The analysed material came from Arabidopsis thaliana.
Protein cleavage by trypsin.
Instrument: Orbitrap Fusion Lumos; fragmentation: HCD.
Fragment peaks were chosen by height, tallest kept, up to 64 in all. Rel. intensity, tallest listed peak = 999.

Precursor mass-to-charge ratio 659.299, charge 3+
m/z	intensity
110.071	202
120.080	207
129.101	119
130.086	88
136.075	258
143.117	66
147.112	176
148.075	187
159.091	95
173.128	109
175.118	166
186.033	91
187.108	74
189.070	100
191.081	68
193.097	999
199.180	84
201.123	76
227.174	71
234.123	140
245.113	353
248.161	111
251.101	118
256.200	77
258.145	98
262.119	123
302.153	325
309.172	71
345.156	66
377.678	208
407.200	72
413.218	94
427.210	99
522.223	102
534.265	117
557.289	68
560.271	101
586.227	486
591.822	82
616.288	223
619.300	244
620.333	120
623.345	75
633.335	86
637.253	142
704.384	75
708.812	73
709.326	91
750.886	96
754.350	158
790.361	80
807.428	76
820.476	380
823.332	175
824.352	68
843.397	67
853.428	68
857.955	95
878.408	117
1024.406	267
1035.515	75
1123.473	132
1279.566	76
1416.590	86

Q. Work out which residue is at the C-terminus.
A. Lysine, i.e. K.

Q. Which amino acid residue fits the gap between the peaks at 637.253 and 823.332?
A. The spacing comes out at 186.079. That corresponds to tryptophan (W), residue mass 186.079.

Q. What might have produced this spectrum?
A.
  (+57.02)-YPIEHGVVSNWDDMEK, probability 85%

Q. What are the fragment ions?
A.
193.10  a1
1024.41  y8
136.08  Imm-Y
377.68  b6^2
110.07  Imm-H
147.11  y1
823.33  y6
754.35  b6
637.25  y5
1123.47  y9
129.10  y1-18
878.41  y15^2
534.27  internal PIEHG
522.22  y4
560.27  b4
427.21  b7^2
258.15  y2-18
159.09  Imm-W
413.22  b3-18
130.09  y1-17
633.34  internal PIEHGV
1279.57  y11
187.11  internal VS
708.81  y12^2
407.20  y3
853.43  b7

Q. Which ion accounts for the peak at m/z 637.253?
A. Ion: y5. m/z: 637.253. Corresponds to the last 5 residues (DDMEK), charge 1+.